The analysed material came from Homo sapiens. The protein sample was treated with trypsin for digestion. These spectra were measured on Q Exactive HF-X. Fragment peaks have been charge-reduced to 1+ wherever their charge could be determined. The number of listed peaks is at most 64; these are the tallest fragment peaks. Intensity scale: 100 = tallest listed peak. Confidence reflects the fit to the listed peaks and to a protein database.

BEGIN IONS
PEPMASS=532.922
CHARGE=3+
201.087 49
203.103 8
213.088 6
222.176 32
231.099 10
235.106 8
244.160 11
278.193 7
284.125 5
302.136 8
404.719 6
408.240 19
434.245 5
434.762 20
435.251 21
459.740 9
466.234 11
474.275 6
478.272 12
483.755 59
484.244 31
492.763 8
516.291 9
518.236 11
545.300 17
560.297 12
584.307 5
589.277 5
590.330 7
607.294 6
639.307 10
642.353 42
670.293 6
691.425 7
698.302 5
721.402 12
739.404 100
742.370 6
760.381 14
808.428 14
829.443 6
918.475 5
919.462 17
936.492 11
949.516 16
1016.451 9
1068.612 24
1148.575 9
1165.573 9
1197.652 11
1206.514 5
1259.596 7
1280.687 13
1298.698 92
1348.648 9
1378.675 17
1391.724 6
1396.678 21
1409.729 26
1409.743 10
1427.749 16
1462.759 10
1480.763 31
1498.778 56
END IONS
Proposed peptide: AETEK(+4)QS(ph)PPHGEAK(+4), probability 0.99
Modified residues: a SILAC label on K5, phosphorylation on S7 and a SILAC label on K14
Molecular formula: C63H94[2H]8N19O27P
Matched intensity: 55%
Cleavages seen: 7 of 13
Source protein: Brefeldin A-inhibited guanine nucleotide-exchange protein 1 (ARFGEF1, Q9Y6D6)
Residues: 46-59
Neutral mass: 1595.744 Da
Residues the ladder does not order: A1-E2, E4-S7, G11-E12, A13-K14
Ions assigned:
- 201.087: b2
- 203.103: internal ET-28
- 213.088: internal ET-18
- 222.176: y2
- 231.099: internal ET
- 284.125: b3-18
- 302.136: b3
- 404.719: y8-98^2+
- 408.240: y4
- 518.236: internal PPHGE
- 545.300: y5
- 589.277: internal PPHGEA
- 639.307: b12-98^2+
- 642.353: y6
- 721.402: y7-18
- 739.404: y7
- 760.381: b7-98
- 808.428: y8-98
- 936.492: y9-98
- 1016.451: y9-18
- 1068.612: y10-98
- 1148.575: b11-98
- 1197.652: y11-98
- 1298.698: y12-98
- 1348.648: b13-98
- 1378.675: y12-18
- 1396.678: y12
- 1427.749: y13-98